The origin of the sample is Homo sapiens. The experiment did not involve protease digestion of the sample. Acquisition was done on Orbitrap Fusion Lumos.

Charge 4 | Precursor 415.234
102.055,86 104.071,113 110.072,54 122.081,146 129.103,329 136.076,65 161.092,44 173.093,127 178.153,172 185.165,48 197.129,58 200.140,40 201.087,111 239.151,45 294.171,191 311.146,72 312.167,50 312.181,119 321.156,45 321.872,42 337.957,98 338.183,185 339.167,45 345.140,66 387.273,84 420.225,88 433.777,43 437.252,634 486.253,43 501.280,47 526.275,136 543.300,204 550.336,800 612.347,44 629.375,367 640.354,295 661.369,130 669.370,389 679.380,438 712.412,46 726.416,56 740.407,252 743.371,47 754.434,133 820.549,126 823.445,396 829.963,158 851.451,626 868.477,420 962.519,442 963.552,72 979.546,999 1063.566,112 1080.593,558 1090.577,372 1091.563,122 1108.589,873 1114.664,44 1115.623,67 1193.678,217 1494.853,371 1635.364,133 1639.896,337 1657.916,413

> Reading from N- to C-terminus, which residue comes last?
Y, that is, tyrosine.

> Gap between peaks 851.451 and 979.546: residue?
Difference 128.095, in line with lysine (K) (residue mass 128.095).

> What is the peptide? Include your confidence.
RTERPPNKEIVRY
Match confidence: 0.99
Not ruled out: -

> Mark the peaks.
y(2): 338.183
y(3): 437.252
y(4): 550.336
y(5): 679.380
y(9): 1115.623
y(12) 3+: 501.280
b(4): 543.300
b(5): 640.354
b(7): 851.451
b(8): 979.546
b(9): 1108.589
y(2)-NH3: 321.156
y(3)-NH3: 420.225
y(5)-H2O: 661.369
b(4)-NH3: 526.275
b(5)-NH3 2+: 312.167
b(8)-NH3: 962.519
b(9)-H2O: 1090.577
b(9)-NH3: 1091.563
a(9): 1080.593
prec: 1657.916
immonium E: 102.055
immonium Y: 136.076

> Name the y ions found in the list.
y2, y3, y4, y5, y9 and y12.

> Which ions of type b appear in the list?
b4, b5, b7, b8 and b9.

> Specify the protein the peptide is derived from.
Tyrosine-protein kinase BAZ1B (BAZ1B, Q9UIG0), residues 243 to 255.

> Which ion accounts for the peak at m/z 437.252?
Assignment for m/z 437.252: y(3), i.e. the last 3 residues (VRY), charge 1+.